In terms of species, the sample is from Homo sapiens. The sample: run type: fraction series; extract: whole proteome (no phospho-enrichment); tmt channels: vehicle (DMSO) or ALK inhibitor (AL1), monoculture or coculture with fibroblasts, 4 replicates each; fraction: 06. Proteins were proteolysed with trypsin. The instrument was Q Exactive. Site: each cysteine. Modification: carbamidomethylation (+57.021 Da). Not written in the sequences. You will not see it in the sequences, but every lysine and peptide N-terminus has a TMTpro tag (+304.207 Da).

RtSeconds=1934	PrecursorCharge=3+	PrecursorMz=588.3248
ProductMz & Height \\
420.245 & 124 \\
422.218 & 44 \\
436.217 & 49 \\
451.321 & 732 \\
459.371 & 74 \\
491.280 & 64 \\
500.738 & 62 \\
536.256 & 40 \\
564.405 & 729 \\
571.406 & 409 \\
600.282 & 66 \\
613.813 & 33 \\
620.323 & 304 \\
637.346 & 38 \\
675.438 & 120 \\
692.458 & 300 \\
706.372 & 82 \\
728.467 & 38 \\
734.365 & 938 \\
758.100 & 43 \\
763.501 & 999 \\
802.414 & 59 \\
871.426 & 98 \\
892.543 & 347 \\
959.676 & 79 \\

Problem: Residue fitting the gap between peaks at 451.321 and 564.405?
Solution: The gap comes to 113.084. The residue that fits is leucine or isoleucine (L/I), residue mass 113.084.

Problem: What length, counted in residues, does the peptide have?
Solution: Its length is 10 residues.

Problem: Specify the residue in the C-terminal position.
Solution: Lysine, written K.

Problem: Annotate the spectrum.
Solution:
b1 420.245
b5++ 436.217
y1 451.321
b2 491.280
b6++ 500.738
b7++ 536.256
y2 564.405
b8++ 600.282
b3 620.323
y3-NH3 675.438
y3 692.458
a4 706.372
b4 734.365
y4 763.501
b5 871.426
y5 892.543

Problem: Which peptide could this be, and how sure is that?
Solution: DAENHEAQLK
Posterior probability: 99%

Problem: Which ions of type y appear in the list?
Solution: y1, y2, y3, y4 and y5.

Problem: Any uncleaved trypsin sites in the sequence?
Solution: Zero missed sites.

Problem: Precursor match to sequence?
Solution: Calc. m/z 588.3242, error +1.1 ppm.

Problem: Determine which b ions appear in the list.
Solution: b1, b2, b3, b4, b5, b6, b7 and b8.